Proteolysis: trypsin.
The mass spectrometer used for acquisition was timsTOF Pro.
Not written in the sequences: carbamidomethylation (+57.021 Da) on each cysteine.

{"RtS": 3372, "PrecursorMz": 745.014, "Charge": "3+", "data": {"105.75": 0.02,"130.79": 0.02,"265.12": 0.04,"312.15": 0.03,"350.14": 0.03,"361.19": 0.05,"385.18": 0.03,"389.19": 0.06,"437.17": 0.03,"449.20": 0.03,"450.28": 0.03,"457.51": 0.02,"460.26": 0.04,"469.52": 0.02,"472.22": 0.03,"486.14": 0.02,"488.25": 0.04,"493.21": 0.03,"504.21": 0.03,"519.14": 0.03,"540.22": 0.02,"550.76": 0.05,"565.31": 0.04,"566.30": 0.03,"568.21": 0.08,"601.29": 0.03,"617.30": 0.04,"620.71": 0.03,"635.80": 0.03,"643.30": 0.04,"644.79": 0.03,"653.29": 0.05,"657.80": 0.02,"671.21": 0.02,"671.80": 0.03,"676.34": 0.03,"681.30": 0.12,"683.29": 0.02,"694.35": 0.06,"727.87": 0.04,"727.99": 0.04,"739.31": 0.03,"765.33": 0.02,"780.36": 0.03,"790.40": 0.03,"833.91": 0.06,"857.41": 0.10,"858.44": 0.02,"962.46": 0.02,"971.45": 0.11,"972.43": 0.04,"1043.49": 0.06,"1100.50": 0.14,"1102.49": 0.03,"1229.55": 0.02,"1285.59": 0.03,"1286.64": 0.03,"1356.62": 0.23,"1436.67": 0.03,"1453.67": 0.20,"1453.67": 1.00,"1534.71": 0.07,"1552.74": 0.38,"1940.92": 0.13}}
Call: YEGSMIVPAGQGADYEDFKR (prob. 0.99)
Calculated mass: 2232.0157 Da
Intensity explained: 49%
Cleavages seen: 15 of 19
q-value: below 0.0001
Stretches of unproven order: Y1-E2, G10-Q11, F18-R20
Peak identities:
a2: 265.12
b3: 350.14
internal-GSMI: 389.19
b4: 437.17
y3: 450.28
y9++: 550.76
y4: 565.31
b5: 568.21
y11++: 643.30
a6: 653.29
y5-H2O: 676.34
b6: 681.30
y5: 694.35
b7: 780.36
y6: 857.41
y18-NH3++: 962.46
y7: 972.43
y8: 1043.49
y9: 1100.50
y11: 1285.59
y12: 1356.62
y13-NH3: 1436.67
y13: 1453.67
y14-H2O: 1534.71
y14: 1552.74
y18: 1940.92